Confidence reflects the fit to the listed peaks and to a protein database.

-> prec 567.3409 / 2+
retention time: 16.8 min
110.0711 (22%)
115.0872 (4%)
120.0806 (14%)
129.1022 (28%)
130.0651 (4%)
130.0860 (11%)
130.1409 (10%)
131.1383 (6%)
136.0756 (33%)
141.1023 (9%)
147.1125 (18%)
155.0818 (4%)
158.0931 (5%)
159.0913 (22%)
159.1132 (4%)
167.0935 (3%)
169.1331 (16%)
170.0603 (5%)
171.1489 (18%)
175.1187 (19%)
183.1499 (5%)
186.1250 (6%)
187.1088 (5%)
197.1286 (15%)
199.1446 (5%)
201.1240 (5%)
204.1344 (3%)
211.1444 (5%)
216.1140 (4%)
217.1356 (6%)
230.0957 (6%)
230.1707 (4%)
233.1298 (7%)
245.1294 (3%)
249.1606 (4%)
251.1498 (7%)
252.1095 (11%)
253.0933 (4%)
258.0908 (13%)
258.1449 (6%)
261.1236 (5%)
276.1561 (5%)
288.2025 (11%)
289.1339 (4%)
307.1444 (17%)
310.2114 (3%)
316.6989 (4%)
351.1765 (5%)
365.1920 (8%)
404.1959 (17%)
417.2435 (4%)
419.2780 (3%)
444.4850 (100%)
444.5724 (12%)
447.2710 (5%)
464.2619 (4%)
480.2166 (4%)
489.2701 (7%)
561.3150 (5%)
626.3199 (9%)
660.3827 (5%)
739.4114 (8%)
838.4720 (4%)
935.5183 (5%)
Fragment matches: immonium H = 110.0711, y1-H2O+ = 129.1022, y1-NH3+ = 130.0860, y1+ = 147.1125, a2+ = 171.1489, b2+ = 199.1446, y2-H2O+ = 258.1449, y2+ = 276.1561, y4+ = 489.2701, y5+ = 626.3199, y6+ = 739.4114, y7+ = 838.4720, y8+ = 935.5183
First choice: VVPVLHNVEK 99%
Monoisotopic mass: 1132.6604 Da; Mass error: +6.0 ppm; Explained intensity: 23%; Precursor neutral mass: 1132.667 Da; Cleavage: one end was not made by the enzyme

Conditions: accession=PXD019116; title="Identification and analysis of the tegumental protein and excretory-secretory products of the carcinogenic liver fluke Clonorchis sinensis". Organisms in this study: Rattus norvegicus and Clonorchis sinensis. Proteome characterisation of adult Clonorchis sinensis liver flukes, a carcinogenic parasite, to find excretory-secretory products, tegument proteins and outer surface proteins. Three fractions were each analysed once: 6-h culture supernatant, sequentially extracted tegument, and surface-biotinylated proteins purified by streptavidin. The sample: time: adult stage. Proteolysis: trypsin. Tandem mass spectra were obtained on LTQ Orbitrap Elite.